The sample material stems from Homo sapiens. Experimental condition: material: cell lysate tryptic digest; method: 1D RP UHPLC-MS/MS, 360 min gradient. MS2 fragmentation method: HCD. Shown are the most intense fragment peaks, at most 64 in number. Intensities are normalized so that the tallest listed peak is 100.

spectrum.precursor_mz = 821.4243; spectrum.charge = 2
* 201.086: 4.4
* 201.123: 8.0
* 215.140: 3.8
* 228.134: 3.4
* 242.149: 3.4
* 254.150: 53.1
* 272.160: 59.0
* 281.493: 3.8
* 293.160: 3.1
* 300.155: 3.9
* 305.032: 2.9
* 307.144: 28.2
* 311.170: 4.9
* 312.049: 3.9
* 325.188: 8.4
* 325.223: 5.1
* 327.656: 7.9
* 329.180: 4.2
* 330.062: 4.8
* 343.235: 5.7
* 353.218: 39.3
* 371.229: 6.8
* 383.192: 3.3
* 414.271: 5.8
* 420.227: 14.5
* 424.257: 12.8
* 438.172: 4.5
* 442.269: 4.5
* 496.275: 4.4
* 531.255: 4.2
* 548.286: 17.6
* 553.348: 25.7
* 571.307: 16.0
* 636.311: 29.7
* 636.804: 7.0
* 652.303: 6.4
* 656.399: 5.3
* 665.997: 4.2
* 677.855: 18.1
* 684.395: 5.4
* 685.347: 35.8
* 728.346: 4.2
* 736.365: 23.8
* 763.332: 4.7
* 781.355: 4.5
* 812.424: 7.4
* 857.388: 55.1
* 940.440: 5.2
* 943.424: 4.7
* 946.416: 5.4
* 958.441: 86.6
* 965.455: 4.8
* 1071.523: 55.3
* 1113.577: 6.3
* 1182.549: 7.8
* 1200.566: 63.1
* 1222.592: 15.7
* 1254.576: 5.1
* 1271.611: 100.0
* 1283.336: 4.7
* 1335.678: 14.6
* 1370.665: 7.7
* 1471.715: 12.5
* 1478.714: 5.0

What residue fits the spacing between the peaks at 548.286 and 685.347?
The difference is 137.061, which corresponds to histidine (H), residue mass 137.059.

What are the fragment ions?
307.144	y2 +C(cam)K
420.227	y3 +L
548.286	y4 +Q
685.347	y5 +H
857.388	y7 +GD
958.441	y8 +T
1071.523	y9 +L
1200.566	y10 +E
1271.611	y11 +A
636.311	y11++
1370.665	y12 +V
1471.715	y13 +T
736.365	y13++
272.160	b3 +GIT
371.229	b4 +V
442.269	b5 +A
571.307	b6 +E
684.395	b7 +L
1222.592	b12
1335.678	b13 +L
531.255	y4-NH3
940.440	y8-H2O
1182.549	y10-H2O
1254.576	y11-NH3
254.150	b3-H2O
353.218	b4-H2O
424.257	b5-H2O
1478.714	b14-NH3
343.235	a4
414.271	a5
656.399	a7
812.424	precursor-H2O++
201.086	internal AE
201.123	internal TV
215.140	internal IT
242.149	internal QL
300.155	internal VAE
438.172	internal GDHQ

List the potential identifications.
GITVAELTGDHQLC(cam)K - 99%

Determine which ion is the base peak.
m/z 1271.611 is y11: the last 11 residues (AELTGDHQLCK), charge 1+.

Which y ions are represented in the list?
y2, y3, y4, y5, y7, y8, y9, y10, y11, y12 and y13.